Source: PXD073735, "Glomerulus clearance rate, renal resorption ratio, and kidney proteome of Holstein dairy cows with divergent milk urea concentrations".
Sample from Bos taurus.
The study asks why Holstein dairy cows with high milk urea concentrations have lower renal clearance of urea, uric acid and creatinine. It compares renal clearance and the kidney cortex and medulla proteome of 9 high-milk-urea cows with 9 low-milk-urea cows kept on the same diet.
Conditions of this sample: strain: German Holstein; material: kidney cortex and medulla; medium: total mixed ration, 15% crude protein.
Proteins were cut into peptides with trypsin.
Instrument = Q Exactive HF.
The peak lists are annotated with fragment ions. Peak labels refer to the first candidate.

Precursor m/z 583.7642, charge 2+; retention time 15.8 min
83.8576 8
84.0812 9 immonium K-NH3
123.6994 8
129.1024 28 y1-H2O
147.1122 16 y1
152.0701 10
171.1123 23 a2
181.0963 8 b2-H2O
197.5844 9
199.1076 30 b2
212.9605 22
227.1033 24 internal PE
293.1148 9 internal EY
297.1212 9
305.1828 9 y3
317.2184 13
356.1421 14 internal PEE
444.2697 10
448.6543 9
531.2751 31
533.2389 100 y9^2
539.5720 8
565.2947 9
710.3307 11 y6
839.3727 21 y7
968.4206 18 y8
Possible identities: {"TPEEYP[+15.9949]ESAK": "doubtful, 25%"}
Neutral mass: 1165.514 Da